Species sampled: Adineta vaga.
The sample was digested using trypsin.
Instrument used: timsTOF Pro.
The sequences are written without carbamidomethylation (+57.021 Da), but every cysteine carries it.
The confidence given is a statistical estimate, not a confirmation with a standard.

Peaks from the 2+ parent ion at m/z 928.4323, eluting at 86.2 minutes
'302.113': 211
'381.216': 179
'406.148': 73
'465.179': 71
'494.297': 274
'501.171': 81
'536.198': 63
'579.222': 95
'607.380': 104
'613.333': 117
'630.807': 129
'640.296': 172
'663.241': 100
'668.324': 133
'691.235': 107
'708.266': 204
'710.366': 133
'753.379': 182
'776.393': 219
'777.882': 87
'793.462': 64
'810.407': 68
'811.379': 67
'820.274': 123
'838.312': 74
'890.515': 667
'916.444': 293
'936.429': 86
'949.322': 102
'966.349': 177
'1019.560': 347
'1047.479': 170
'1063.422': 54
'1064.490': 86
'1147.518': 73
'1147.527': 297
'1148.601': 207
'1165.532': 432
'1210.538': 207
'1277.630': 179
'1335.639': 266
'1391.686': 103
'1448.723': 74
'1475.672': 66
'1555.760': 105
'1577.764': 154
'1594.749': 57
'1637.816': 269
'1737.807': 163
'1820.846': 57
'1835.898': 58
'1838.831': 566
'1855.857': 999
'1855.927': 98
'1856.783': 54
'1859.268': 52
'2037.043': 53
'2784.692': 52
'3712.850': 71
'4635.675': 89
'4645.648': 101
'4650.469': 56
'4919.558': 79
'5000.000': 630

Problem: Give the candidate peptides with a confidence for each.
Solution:
#1 WDYNEEEPWIISFK (very high, 99%)

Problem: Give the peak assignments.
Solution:
* 302.113 = b2
* 381.216 = y3
* 465.179 = b3
* 494.297 = y4
* 536.198 = int YNEE
* 579.222 = b4
* 607.380 = y5
* 630.807 = y10-NH3^2
* 691.235 = b5-NH3
* 708.266 = b5
* 777.882 = y12^2
* 793.462 = y6
* 820.274 = b6-NH3
* 890.515 = y7
* 949.322 = b7-NH3
* 966.349 = b7
* 1019.560 = y8
* 1148.601 = y9
* 1277.630 = y10
* 1391.686 = y11
* 1475.672 = b11
* 1855.857 = p